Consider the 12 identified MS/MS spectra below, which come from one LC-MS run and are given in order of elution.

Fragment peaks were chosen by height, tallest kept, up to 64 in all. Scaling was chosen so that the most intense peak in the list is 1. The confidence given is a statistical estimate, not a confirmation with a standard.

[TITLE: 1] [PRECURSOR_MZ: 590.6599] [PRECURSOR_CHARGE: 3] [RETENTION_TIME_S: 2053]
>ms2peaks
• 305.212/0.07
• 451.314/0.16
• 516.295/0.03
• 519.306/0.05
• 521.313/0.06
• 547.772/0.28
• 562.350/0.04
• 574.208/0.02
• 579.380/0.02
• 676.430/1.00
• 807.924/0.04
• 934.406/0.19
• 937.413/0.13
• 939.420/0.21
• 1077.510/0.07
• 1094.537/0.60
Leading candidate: [TMTpro]-C[Carbamidomethyl]RMQVDPQK[TMTpro], probability 90%
Explained intensity: 75% | Bond coverage: 3 of 8 | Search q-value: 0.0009 | Residues whose order the peaks leave open: C1-D6
Assigned peaks: 305.212 is whole tag; 451.314 is y1; 547.772 is b6++; 562.350 is y2-NH3; 579.380 is y2; 676.430 is y3; 1077.510 is b6-NH3; 1094.537 is b6

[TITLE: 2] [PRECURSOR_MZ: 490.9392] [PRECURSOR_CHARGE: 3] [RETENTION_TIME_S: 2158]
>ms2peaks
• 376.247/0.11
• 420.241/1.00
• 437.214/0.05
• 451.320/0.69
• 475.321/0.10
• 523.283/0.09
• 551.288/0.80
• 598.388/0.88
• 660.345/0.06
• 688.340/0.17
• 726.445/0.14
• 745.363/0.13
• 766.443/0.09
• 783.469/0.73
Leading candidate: [TMTpro]-DMHGQFK[TMTpro], probability 99%
Explained intensity: 80% | Bond coverage: 5 of 6 | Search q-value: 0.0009 | Residues whose order the peaks leave open: M2-H3
Assigned peaks: 420.241 is b1; 437.214 is b5++; 451.320 is y1; 523.283 is a2; 598.388 is y2; 660.345 is a3; 688.340 is b3; 726.445 is y3; 745.363 is b4; 766.443 is y4-NH3; 783.469 is y4

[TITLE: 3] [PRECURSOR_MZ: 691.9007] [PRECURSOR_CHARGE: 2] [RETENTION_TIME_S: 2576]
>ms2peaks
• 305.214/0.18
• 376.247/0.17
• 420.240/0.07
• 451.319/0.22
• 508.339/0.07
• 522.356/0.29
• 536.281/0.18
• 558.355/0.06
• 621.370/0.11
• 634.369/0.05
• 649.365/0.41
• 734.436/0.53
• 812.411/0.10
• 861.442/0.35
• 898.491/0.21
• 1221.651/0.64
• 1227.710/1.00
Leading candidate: [TMTpro]-AC[Carbamidomethyl]LPDAK[TMTpro], probability 99%
Explained intensity: 52% | Bond coverage: 5 of 6 | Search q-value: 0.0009 | Residues whose order the peaks leave open: P4-D5
Assigned peaks: 305.214 is whole tag; 376.247 is b1; 451.319 is y1; 522.356 is y2; 536.281 is b2; 621.370 is a3; 649.365 is b3; 734.436 is y4; 861.442 is b5

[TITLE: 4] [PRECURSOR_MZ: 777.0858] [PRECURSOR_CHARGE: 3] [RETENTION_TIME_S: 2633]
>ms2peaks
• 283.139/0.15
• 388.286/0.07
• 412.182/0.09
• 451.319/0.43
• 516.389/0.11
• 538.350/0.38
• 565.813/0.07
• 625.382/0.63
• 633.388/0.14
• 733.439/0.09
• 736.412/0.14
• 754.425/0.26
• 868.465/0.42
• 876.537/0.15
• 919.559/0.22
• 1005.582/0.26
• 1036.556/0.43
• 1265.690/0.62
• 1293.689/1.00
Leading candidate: [TMTpro]-RMQALEPYPANESSK[TMTpro], probability 99%
Explained intensity: 82% | Bond coverage: 7 of 14 | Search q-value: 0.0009 | Residues whose order the peaks leave open: R1-P7, P9-A10
Assigned peaks: 283.139 is int. PAN; 412.182 is int. PANE; 451.319 is y1; 538.350 is y2; 565.813 is b7++; 625.382 is y3; 736.412 is y4-H2O; 754.425 is y4; 868.465 is y5; 1036.556 is y7; 1265.690 is a8; 1293.689 is b8

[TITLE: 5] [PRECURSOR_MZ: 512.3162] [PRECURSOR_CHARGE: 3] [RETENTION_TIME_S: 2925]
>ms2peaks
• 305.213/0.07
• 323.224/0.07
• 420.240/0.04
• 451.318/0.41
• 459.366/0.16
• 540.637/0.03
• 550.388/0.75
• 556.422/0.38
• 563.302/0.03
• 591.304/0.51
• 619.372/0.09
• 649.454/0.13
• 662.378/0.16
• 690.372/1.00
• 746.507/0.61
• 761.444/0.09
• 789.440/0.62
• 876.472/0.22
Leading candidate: [TMTpro]-DNGVVPVVK[TMTpro], probability 90%
Explained intensity: 82% | Bond coverage: 7 of 8 | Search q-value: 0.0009 | Residues whose order the peaks leave open: N2-G3
Assigned peaks: 305.213 is whole tag; 420.240 is b1; 451.318 is y1; 550.388 is y2; 591.304 is b3; 649.454 is y3; 662.378 is a4; 690.372 is b4; 746.507 is y4; 761.444 is a5; 789.440 is b5

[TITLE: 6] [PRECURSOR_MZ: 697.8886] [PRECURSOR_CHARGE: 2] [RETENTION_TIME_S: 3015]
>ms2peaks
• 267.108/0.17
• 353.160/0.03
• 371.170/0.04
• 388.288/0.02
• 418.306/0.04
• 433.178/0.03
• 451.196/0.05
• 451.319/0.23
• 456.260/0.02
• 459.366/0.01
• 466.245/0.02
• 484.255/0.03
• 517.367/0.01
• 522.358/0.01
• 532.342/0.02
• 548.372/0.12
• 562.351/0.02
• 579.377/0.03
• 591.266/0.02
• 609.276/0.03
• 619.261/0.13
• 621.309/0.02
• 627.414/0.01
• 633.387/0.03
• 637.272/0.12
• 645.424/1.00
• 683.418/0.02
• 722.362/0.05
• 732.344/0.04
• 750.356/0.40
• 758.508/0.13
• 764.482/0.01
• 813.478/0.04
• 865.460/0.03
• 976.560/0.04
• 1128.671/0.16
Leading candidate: [Acetyl]-SHPSWLPPK[TMTpro], probability 99%
Explained intensity: 87% | Bond coverage: 6 of 8 | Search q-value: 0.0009 | Residues whose order the peaks leave open: S1-H2, P3-S4
Assigned peaks: 267.108 is b2; 353.160 is int. PSW-H2O; 371.170 is int. PSW; 433.178 is b4-H2O; 451.196 is b4; 451.319 is y1; 484.255 is int. PSWL; 548.372 is y2; 609.276 is a5; 619.261 is b5-H2O; 627.414 is y3-H2O; 637.272 is b5; 645.424 is y3; 722.362 is a6; 732.344 is b6-H2O; 750.356 is b6; 758.508 is y4; 1128.671 is y7

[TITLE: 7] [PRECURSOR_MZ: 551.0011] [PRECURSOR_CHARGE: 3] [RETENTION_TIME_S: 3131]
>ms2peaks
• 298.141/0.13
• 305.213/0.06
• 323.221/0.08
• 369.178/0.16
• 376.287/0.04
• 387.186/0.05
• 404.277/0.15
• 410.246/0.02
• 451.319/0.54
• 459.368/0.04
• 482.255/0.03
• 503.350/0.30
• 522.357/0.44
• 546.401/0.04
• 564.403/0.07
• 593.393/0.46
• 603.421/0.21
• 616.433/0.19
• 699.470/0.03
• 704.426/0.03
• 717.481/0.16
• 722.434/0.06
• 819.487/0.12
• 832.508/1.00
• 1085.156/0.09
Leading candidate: [TMTpro]-VVLTDPEAAK[TMTpro], probability 99%
Explained intensity: 86% | Bond coverage: 9 of 9 | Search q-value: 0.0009 | Residues whose order the peaks leave open: none
Assigned peaks: 298.141 is int. PEA; 305.213 is whole tag; 369.178 is int. PEAA; 376.287 is a1; 404.277 is b1; 410.246 is y5++; 451.319 is y1; 503.350 is b2; 522.357 is y2; 593.393 is y3; 616.433 is b3; 699.470 is b4-H2O; 704.426 is y4-H2O; 717.481 is b4; 722.434 is y4; 819.487 is y5; 832.508 is b5

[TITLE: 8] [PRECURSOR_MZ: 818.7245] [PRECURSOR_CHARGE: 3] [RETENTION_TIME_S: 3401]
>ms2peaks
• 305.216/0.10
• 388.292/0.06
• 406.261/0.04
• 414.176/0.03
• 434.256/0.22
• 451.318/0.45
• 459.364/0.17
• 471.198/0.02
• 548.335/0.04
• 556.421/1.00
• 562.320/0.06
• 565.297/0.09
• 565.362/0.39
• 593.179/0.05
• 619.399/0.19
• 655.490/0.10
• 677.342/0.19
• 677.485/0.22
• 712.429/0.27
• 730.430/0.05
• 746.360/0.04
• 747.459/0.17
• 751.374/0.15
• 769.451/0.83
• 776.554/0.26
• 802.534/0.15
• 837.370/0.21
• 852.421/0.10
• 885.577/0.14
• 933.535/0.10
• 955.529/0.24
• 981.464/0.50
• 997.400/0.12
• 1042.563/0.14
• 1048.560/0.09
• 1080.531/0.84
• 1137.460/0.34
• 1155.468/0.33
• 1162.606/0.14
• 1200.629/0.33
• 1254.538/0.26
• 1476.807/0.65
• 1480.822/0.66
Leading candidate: [TMTpro]-QEDC[Carbamidomethyl]C[Carbamidomethyl]GTVGTSWGFNK[TMTpro], probability 98%
Explained intensity: 40% | Bond coverage: 11 of 15 | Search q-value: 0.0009 | Residues whose order the peaks leave open: Q1-D3, G6-T7, G9-T10
Assigned peaks: 305.216 is whole tag; 451.318 is y1; 548.335 is y2-NH3; 565.362 is y2; 677.342 is b3; 712.429 is y3; 769.451 is y4; 837.370 is b4; 955.529 is y5; 997.400 is b5; 1042.563 is y6; 1137.460 is b7-H2O; 1155.468 is b7; 1200.629 is y8; 1254.538 is b8

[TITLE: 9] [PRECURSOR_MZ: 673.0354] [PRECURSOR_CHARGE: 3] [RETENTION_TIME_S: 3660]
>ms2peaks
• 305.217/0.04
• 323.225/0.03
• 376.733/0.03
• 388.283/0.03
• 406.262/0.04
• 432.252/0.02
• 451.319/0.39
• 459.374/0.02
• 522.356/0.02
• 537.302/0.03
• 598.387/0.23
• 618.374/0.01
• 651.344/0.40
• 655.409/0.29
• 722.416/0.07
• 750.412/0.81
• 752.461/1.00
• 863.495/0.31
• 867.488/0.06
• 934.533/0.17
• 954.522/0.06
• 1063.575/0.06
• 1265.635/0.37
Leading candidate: [TMTpro]-TMNVLAESDPGFK[TMTpro], probability 99%
Explained intensity: 96% | Bond coverage: 12 of 12 | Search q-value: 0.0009 | Residues whose order the peaks leave open: none
Assigned peaks: 376.733 is y4++; 406.262 is b1; 451.319 is y1; 537.302 is b2; 598.387 is y2; 651.344 is b3; 655.409 is y3; 722.416 is a4; 750.412 is b4; 752.461 is y4; 863.495 is b5; 867.488 is y5; 934.533 is b6; 954.522 is y6; 1063.575 is b7; 1265.635 is b9

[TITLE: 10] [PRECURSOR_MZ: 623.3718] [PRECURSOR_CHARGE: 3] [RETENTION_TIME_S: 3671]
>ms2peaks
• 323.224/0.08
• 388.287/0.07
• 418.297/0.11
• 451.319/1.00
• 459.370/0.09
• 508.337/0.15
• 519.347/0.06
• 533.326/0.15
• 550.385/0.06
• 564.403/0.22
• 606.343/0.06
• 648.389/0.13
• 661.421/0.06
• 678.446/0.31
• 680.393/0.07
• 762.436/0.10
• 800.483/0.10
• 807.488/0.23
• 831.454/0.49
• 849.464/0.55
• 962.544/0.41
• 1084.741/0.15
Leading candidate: [TMTpro]-ITENSIVENLK[TMTpro], probability 99%
Explained intensity: 79% | Bond coverage: 10 of 10 | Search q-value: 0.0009 | Residues whose order the peaks leave open: none
Assigned peaks: 418.297 is b1; 451.319 is y1; 519.347 is b2; 564.403 is y2; 648.389 is b3; 661.421 is y3-NH3; 678.446 is y3; 762.436 is b4; 807.488 is y4; 831.454 is b5-H2O; 849.464 is b5; 962.544 is b6

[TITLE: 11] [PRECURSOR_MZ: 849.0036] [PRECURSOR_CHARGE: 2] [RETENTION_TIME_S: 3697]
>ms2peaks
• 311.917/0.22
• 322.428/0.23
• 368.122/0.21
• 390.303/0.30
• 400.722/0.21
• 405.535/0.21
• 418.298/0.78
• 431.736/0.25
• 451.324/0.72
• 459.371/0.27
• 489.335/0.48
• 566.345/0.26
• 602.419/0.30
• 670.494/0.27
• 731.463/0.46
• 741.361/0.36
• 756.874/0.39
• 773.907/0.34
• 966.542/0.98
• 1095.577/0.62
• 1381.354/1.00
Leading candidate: [TMTpro]-LALEGLTEDK[TMTpro], probability 99%
Explained intensity: 55% | Bond coverage: 6 of 9 | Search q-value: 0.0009 | Residues whose order the peaks leave open: G5-E8
Assigned peaks: 390.303 is a1; 418.298 is b1; 451.324 is y1; 489.335 is b2; 566.345 is y2; 602.419 is b3; 731.463 is b4; 966.542 is y6; 1095.577 is y7

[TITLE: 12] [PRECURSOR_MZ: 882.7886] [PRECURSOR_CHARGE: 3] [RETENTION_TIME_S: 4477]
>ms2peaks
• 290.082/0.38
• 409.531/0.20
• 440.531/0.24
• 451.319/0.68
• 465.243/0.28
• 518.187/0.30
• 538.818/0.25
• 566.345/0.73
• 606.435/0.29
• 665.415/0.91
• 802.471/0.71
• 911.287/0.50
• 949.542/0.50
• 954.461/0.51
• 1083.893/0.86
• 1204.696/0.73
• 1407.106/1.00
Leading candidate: [TMTpro]-C[Carbamidomethyl]FENVC[Carbamidomethyl]ELDLIFHVDK[TMTpro], probability 90%
Explained intensity: 55% | Bond coverage: 7 of 15 | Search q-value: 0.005 | Residues whose order the peaks leave open: F2-V5, C6-I11
Assigned peaks: 290.082 is int. C[Carbamidomethyl]E; 451.319 is y1; 465.243 is b1; 518.187 is int. C[Carbamidomethyl]ELD; 566.345 is y2; 665.415 is y3; 802.471 is y4; 949.542 is y5; 954.461 is b5

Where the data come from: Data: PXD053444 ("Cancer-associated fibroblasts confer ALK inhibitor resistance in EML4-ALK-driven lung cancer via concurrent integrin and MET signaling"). Origin (species): Homo sapiens. Recorded for this sample: run type: fraction series; extract: whole proteome (no phospho-enrichment); tmt channels: vehicle (DMSO) or ALK inhibitor (AL1), monoculture or coculture with fibroblasts, 4 replicates each; fraction: 15. Proteolysis was carried out with trypsin. Instrument | Q Exactive.